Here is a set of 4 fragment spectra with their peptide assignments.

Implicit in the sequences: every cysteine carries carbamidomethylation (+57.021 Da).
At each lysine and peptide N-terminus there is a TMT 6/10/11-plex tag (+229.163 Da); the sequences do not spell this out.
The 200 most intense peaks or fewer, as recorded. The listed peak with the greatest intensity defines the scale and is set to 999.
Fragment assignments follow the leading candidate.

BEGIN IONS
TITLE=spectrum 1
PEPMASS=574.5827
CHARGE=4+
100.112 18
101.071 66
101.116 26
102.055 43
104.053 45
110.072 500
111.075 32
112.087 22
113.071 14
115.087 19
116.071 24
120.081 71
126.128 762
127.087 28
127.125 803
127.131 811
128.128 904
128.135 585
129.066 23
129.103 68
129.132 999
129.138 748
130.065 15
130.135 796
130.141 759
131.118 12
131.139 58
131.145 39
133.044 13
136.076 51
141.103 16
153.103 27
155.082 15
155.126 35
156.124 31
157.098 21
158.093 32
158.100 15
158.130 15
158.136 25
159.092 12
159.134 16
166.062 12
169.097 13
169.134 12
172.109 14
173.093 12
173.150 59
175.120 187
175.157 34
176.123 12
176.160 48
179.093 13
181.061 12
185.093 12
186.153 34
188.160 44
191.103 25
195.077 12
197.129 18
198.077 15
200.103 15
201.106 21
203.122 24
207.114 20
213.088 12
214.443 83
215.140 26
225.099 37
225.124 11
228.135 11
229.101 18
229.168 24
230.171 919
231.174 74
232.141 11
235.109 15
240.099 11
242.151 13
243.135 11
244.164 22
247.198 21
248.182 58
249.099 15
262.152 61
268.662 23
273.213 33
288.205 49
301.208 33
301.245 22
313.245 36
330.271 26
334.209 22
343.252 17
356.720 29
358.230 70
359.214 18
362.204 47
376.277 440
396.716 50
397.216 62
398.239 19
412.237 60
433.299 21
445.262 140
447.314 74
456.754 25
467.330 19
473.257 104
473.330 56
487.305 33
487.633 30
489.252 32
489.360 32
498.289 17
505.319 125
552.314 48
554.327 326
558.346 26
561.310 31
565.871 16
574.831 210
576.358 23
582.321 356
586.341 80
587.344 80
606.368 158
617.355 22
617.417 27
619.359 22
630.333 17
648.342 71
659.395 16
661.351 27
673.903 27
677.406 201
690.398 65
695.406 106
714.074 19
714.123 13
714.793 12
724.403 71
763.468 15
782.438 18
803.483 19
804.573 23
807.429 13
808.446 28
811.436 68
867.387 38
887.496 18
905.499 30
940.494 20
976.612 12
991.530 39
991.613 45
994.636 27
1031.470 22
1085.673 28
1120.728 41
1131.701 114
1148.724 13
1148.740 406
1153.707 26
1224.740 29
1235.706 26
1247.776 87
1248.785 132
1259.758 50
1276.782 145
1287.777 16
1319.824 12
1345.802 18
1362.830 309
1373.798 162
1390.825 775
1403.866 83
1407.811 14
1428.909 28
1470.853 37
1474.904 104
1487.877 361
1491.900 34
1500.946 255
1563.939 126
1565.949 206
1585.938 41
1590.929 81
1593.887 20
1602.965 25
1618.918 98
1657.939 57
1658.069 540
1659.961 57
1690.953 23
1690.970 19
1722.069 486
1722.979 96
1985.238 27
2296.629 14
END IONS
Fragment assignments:
y1 +K	376.277
y2 +E	505.319
y3 +T	606.368
y4 +A	677.406
y5 +M	808.446
y6 +P	905.499
b5	1148.724
b6 +Q	1276.782
b7 +N	1390.825
b8 +P	1487.877
b9 +M	1618.918
y2-H2O	487.305
y4-H2O	659.395
y6-H2O	887.496
b2-NH3	498.289
b3-NH3	661.351
b5-NH3	1131.701
b6-NH3	1259.758
b7-NH3	1373.798
b8-NH3	1470.853
a5	1120.728
a6	1248.785
a7	1362.830
a9	1590.929
imm(Q)	101.071
imm(E)	102.055
imm(M)	104.053
imm(R-NH3)	112.087
imm(Y)	136.076
tag ion	230.171
reporter ion	126.128
reporter ion	127.125
reporter ion	127.131
reporter ion	128.128
reporter ion	128.135
reporter ion	129.132
reporter ion	129.138
reporter ion	130.135
reporter ion	130.141
reporter ion	131.139
reporter ion	131.145
tag ion M+1	231.174
First choice: REYIKQNPMATEK
Confidence: high
Close rivals: none close
Modifications: only the fixed ones
Monoisotopic mass: 2294.3025 Da
Bond coverage: 8 of 12

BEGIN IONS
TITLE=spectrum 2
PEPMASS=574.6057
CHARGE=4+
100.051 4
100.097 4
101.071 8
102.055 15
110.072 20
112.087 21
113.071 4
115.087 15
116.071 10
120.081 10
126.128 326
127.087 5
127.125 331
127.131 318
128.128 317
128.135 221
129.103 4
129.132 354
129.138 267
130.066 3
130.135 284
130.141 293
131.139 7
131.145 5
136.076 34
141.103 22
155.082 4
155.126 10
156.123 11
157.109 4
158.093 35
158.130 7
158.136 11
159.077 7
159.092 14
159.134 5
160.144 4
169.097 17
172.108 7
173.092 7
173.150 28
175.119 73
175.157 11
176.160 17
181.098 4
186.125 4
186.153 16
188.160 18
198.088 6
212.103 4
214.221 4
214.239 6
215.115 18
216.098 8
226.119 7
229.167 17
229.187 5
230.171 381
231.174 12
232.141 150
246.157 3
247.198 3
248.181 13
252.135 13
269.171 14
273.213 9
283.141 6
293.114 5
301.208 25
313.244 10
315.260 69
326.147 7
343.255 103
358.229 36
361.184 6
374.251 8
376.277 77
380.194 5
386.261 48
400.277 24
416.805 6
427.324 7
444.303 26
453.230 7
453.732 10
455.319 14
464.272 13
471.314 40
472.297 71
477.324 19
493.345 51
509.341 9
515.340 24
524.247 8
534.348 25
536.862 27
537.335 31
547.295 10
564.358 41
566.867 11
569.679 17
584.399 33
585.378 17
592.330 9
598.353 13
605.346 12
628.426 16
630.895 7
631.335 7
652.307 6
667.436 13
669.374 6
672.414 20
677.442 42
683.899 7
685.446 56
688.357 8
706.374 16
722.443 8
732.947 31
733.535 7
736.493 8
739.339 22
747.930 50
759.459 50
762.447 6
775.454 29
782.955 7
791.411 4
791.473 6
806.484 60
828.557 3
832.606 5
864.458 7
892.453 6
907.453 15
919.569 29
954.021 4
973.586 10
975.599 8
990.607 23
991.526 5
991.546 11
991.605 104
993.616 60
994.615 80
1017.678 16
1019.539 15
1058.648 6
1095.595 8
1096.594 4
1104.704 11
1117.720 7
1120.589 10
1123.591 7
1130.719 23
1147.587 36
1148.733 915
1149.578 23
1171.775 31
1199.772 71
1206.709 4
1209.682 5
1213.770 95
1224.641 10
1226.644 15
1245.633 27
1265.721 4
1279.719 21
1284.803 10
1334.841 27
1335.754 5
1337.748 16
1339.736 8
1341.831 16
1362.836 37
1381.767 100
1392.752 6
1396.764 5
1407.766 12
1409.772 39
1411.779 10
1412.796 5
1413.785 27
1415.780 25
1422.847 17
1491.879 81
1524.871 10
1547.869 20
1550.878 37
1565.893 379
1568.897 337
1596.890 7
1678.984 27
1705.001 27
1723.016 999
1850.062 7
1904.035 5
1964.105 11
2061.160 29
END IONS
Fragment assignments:
y1 +K	376.277
y2 +T	477.324
y3 +G	534.348
y5 +PQ	759.459
y7 +PK	1213.770
y8 +A	1284.803
y9 +G	1341.831
b1 +Q	358.229
b2 +L	471.314
b3 +L	584.399
b4 +T	685.446
b4-H2O	667.436
imm(Q)	101.071
tag ion	230.171
reporter ion	126.128
reporter ion	127.125
reporter ion	127.131
reporter ion	128.128
reporter ion	128.135
reporter ion	129.132
reporter ion	129.138
reporter ion	130.135
reporter ion	130.141
reporter ion	131.139
reporter ion	131.145
tag ion M+1	231.174
First choice: QLLTPATGAPKPQGTK
Confidence: fairly high
Close rivals: none close
Modifications: only the fixed ones
Monoisotopic mass: 2294.3931 Da
Bond coverage: 11 of 15

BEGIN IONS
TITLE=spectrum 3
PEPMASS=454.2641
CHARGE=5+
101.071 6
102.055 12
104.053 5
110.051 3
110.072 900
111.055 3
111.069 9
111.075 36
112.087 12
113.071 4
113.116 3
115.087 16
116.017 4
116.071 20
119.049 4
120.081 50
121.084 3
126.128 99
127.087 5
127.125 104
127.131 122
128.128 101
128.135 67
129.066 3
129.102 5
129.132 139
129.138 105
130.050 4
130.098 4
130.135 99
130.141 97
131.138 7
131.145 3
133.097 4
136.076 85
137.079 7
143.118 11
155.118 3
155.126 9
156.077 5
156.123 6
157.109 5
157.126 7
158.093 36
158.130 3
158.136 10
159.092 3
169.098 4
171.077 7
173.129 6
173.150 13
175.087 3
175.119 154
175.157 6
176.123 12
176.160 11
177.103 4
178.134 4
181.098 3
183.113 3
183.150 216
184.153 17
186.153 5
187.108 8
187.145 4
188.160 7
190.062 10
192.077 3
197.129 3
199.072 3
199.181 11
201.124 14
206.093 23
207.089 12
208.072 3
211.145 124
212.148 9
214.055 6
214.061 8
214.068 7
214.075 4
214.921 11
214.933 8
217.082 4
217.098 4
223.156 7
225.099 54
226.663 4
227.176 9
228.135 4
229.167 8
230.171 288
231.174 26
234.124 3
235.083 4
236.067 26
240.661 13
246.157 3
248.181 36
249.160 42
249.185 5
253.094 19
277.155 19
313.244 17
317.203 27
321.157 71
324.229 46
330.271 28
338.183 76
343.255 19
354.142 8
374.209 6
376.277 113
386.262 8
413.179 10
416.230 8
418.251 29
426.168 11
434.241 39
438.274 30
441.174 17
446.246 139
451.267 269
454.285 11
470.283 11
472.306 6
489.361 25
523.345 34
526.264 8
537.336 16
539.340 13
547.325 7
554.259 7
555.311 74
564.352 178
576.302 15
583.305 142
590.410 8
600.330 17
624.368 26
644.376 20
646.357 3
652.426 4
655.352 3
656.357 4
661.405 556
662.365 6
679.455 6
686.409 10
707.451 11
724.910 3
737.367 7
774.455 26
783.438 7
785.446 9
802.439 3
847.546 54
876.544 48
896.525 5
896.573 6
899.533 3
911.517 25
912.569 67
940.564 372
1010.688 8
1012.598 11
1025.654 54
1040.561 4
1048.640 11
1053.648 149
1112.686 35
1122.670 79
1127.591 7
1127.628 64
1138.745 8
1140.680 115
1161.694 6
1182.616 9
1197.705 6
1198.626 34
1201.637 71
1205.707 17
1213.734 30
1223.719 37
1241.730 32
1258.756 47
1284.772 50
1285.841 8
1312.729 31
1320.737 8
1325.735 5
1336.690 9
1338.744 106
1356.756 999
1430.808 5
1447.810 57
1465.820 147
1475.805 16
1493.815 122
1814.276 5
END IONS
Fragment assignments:
y1 +R	175.119
y2 +Y	338.183
y3 +L	451.267
y4 +I	564.352
y5 +P	661.405
y9	1127.628
b1 +S	317.203
b2 +E	446.246
b3 +H	583.305
b4 +K	940.564
b5 +L	1053.648
b6 +S	1140.680
b7 +T	1241.730
b8 +D	1356.756
b9 +H	1493.815
y1-H2O	157.109
y1-NH3	158.093
y2-NH3	321.157
y3-NH3	434.241
y4-NH3	547.325
y5-NH3	644.376
b6-H2O	1122.670
b7-H2O	1223.719
b8-H2O	1338.744
b9-H2O	1475.805
a2	418.251
a3	555.311
a4	912.569
a5	1025.654
a6	1112.686
a7	1213.734
a9	1465.820
int. LS-CO	173.129
int. LS-H2O	183.113
int. IP-CO	183.150
int. TD-H2O	199.072
int. IL-CO	199.181
int. LS	201.124
int. IP	211.145
int. TD	217.082
int. DH-CO	225.099
int. IL	227.176
int. LY-CO	249.160
int. DH	253.094
int. LY	277.155
int. IPI	324.229
int. TDH	354.142
int. STDH	441.174
int. EHK	624.368
imm(E)	102.055
imm(H)	110.072
imm(R-NH3)	112.087
imm(Y)	136.076
tag ion	230.171
reporter ion	126.128
reporter ion	127.125
reporter ion	127.131
reporter ion	128.128
reporter ion	128.135
reporter ion	129.132
reporter ion	129.138
reporter ion	130.135
reporter ion	130.141
reporter ion	131.138
reporter ion	131.145
imm(H) M+1	111.075
imm(Y) M+1	137.079
y1 M+1	176.123
int. IP-CO M+1	184.153
int. IP M+1	212.148
tag ion M+1	231.174
First choice: SEHKLSTDHIPILYR
Confidence: high
Close rivals: none close
Modifications: only the fixed ones
Monoisotopic mass: 2266.2839 Da
Bond coverage: 14 of 14

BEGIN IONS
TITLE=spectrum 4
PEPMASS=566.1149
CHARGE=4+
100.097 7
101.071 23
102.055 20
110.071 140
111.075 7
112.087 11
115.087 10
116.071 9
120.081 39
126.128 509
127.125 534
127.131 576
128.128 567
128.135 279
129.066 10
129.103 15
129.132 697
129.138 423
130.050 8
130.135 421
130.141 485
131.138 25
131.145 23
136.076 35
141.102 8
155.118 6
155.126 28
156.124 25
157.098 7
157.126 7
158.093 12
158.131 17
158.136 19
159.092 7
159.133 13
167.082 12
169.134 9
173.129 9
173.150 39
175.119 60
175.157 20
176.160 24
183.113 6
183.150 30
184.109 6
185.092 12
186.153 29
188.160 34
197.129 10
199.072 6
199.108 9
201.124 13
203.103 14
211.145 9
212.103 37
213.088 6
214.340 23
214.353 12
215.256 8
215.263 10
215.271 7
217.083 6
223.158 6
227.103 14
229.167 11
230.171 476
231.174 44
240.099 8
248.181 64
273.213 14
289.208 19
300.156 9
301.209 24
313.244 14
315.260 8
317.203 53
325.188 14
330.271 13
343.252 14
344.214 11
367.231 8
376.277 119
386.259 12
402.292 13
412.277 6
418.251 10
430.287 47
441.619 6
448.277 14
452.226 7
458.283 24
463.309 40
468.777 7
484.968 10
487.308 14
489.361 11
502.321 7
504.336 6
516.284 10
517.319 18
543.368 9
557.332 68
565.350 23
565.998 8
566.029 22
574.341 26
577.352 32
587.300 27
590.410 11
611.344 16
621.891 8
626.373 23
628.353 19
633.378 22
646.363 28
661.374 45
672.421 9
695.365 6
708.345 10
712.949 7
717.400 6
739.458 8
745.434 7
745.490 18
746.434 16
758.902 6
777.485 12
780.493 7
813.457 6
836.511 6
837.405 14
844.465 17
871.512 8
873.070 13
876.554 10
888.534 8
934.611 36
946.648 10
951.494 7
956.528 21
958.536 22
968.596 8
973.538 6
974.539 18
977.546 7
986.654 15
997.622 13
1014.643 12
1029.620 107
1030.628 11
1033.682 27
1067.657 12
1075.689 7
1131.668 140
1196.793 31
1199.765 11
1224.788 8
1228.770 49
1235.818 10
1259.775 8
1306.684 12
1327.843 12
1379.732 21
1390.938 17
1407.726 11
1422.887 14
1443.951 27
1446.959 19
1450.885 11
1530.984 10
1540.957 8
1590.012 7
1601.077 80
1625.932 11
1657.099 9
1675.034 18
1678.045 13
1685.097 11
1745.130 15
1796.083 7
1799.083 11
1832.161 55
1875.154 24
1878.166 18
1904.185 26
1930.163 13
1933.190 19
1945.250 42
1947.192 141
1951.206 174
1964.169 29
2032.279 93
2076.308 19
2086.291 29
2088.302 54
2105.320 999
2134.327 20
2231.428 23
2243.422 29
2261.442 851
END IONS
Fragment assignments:
y1 +K	376.277
y2 +S	463.309
y3 +N	577.352
y4 +K	934.611
y5 +V	1033.682
y6 +K	1390.938
y8 +PL	1601.077
y10 +GS	1745.130
y10^2+	873.070
y11 +S	1832.161
y12 +L	1945.250
b1 +S	317.203
b2 +L	430.287
b3 +S	517.319
b4 +G	574.341
b5 +S	661.374
b7 +PL	871.512
b8 +K	1228.770
b9 +V	1327.843
b10 +K	1685.097
b2-H2O	412.277
a1	289.208
a2	402.292
a5	633.378
a10	1657.099
precursor	2261.442
tag ion	230.171
reporter ion	126.128
reporter ion	127.125
reporter ion	127.131
reporter ion	128.128
reporter ion	128.135
reporter ion	129.132
reporter ion	129.138
reporter ion	130.135
reporter ion	130.141
reporter ion	131.138
reporter ion	131.145
tag ion M+1	231.174
First choice: SLSGSPLKVKNSK
Confidence: fairly high
Close rivals: none close
Modifications: only the fixed ones
Monoisotopic mass: 2260.4290 Da
Bond coverage: 11 of 12

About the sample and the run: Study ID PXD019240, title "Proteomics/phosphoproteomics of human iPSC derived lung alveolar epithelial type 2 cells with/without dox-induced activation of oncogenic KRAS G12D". Taxon: Homo sapiens. The digesting enzyme was trypsin. Instrument = Q Exactive HF-X. Multiply charged fragments may be listed at their singly charged m/z, since the data were charge-deconvoluted.